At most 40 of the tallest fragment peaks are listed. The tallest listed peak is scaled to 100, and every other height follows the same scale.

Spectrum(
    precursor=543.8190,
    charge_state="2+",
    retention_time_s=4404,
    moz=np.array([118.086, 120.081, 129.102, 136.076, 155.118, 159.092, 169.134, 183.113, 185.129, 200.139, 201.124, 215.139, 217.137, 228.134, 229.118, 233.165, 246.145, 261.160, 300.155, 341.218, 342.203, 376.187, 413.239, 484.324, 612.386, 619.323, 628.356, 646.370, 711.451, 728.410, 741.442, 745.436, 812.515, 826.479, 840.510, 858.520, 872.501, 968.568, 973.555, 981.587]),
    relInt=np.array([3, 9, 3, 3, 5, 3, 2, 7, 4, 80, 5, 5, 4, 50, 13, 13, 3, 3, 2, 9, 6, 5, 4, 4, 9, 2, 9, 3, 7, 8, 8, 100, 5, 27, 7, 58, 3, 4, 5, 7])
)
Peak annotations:
ion	m/z
y1	118.086
immonium F	120.081
y2	215.139
a2	233.165
b2	261.160
b3	376.187
y4	484.324
y5	612.386
y6	711.451
y7	826.479
b7	872.501
y8	973.555
Match: LFDVQLRPV
Posterior probability: 0.99
Other contenders: none close
Mass error: +0.1 ppm
Backbone bonds with an ion: 7 of 8
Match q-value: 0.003
Protein's organism: Homo sapiens
Precursor neutral mass: 1085.623 Da
Order not fixed by the main ion series: L6-R7
Probably co-isolated: NIIPRFVQV/2 at m/z 543.33, with b2 228.134, y2 246.145, b3 341.218, b6 741.442, y6 745.436, b7 840.510, y7 858.520, b8 968.568

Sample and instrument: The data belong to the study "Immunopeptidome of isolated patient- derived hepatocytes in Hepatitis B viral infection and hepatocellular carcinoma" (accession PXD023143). Biological source: Homo sapiens. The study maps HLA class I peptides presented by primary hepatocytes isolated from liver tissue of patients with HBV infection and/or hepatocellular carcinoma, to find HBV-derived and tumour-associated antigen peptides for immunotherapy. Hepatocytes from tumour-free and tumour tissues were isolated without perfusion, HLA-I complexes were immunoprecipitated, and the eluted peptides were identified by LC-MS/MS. Protease: none. These are HCD spectra acquired on Orbitrap Fusion Lumos.